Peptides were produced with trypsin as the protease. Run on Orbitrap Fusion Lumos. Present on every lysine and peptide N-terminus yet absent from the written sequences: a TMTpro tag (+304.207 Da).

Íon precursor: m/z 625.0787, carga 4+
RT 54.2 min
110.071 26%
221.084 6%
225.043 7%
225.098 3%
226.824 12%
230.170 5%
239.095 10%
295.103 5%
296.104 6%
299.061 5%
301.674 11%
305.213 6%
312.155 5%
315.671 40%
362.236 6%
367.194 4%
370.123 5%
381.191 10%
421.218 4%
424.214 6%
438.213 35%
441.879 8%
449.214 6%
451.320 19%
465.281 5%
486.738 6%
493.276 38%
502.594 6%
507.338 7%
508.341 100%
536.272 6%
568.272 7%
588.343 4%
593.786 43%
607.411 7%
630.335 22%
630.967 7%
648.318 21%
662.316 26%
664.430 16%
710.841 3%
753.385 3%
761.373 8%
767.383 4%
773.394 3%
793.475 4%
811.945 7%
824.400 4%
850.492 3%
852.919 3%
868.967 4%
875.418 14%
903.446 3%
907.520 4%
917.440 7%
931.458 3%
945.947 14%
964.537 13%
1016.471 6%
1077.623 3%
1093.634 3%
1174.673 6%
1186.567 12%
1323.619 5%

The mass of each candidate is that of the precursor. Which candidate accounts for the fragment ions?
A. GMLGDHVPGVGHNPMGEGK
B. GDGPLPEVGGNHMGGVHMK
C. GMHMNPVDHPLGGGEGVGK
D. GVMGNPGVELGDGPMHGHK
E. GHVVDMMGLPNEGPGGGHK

C: GMHMNPVDHPLGGGEGVGK. b and y ions matched to peaks: 4 for A, 2 for B, 34 for C, 2 for D and 2 for E.

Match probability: 99%
What each peak is:
110.07 Imm-H
305.21 cleaved tag
312.16 internal PVD
315.67 b3++
362.24 b1
381.19 b4++
438.21 b5++
441.88 b9+++
449.21 internal PVDH
451.32 y1
465.28 a2
486.74 b6++
493.28 b2
508.34 y2
536.27 b7++
593.79 b8++
607.41 y3
630.34 b3
630.97 b16+++
662.32 b9++
664.43 y4
710.84 b10++
761.37 b4
767.38 b11++
793.48 y5
811.95 y14++
824.40 b13++
850.49 y6
852.92 b14++
868.97 y15++
875.42 b5
907.52 y7
917.44 b15++
945.95 b16++
964.54 y8
1077.62 y9
1174.67 y10
1186.57 b8
1323.62 b9